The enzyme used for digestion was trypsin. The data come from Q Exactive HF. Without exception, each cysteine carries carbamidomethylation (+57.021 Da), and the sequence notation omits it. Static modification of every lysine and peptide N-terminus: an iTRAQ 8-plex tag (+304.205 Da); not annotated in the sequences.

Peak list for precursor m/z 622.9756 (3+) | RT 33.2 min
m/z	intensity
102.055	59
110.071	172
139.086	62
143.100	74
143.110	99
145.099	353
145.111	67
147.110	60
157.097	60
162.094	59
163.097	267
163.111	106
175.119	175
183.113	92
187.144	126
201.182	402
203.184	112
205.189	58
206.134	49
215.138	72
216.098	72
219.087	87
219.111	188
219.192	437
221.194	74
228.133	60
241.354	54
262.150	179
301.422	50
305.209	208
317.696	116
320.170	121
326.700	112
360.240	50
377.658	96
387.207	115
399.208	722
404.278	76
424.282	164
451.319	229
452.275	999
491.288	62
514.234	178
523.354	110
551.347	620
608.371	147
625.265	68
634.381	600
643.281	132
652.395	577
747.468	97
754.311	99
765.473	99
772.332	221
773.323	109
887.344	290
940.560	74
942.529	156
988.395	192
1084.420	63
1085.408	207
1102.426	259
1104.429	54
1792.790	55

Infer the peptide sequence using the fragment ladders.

The precursor m/z of 622.9756 at charge 3+ translates to a neutral mass of 1865.905 Da.

The y ions, taken from the C-terminus, build up from water plus a proton (19.018):
y1 175.119: +156.101 = R
y2 262.150: +87.031 = S
y3 399.208: +137.058 = H
y4 514.234: +115.026 = D
y5 643.281: +129.047 = E
y7 887.344: +244.063 = perhaps D + E (order unknown)
y8 988.395: +101.051 = T
y9 1102.426: +114.031 = N
MH+ - last y ion: 764.49 = a gap, not read here

In the b series, reading runs from the N-terminus and begins at a proton (1.007):
b1 452.275: +451.268 = F with the terminal +304.21
b2 551.347: +99.072 = V
b3 652.395: +101.048 = T
b4 765.473: +113.078 = L/I

That gives FVTLNT<gap 244.063>EDHSR; these steps do not settle the rest. L is written for L/I.

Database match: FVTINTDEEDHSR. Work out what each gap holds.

The gap of 244.063 is DE, calculated 244.070.
Its calculated mass is 1865.906 Da, and the precursor gives 1865.905.

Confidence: near certain
Fragment ions: E immonium = 102.06, H immonium = 110.07, y1 = 175.12, int TI-CO = 187.14, int TI = 215.14, int NT = 216.10, int IN = 228.13, y2 = 262.15, intact tag = 305.21, y6-H2O^2 = 377.66, y3 = 399.21, a1 = 424.28, b1 = 452.28, y4 = 514.23, a2 = 523.35, b2 = 551.35, y5-H2O = 625.27, b3-H2O = 634.38, y5 = 643.28, b3 = 652.40, b4-H2O = 747.47, y6-H2O = 754.31, b4 = 765.47, y7 = 887.34, y8 = 988.40, y9-H2O = 1084.42, y9-NH3 = 1085.41, y9 = 1102.43